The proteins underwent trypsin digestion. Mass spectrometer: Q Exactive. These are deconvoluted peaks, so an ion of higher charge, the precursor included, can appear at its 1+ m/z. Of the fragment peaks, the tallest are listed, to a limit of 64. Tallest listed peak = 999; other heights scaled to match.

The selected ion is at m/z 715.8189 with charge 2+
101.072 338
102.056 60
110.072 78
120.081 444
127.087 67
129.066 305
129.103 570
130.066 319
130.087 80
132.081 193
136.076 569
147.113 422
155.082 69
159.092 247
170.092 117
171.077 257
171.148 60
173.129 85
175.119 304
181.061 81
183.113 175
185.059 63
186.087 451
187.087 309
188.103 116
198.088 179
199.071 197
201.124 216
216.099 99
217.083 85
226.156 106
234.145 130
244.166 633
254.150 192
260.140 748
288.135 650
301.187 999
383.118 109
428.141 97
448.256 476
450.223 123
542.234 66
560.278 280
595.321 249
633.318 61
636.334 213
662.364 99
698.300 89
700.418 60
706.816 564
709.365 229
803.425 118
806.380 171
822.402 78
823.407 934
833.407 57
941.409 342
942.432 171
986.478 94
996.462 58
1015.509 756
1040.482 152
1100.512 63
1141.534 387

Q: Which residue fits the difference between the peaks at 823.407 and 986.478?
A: The separation is 163.071, consistent with tyrosine (Y) at residue mass 163.063.

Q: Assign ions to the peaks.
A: y1 +K = 147.113, y2 +P = 244.166, y3 +G = 301.187, y4 +F = 448.256, y5 +F = 595.321, y6 +N = 709.365, y7 +N = 823.407, y8 +Y = 986.478, y9 +N = 1100.512, b2 +QS = 216.099, y1-18 = 129.103, y1-17 = 130.087, y2-18 = 226.156, y7-17 = 806.380, b2-18 = 198.088, b2-17 = 199.071, b4-17 = 428.141, a1 = 101.072, a2 = 188.103, p-18^2 = 706.816, int GP-28 = 127.087, int GP = 155.082, immonium F = 120.081, immonium Y = 136.076

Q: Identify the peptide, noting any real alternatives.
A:
  QSDNYNNFFGPK [0.99]

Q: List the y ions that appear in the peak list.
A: y1, y2, y3, y4, y5, y6, y7, y8 and y9.

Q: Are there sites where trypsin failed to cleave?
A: Missed sites: 0.

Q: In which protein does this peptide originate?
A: Ribokinase (Tb11.03.0090, Q387E8), residues 140 to 151.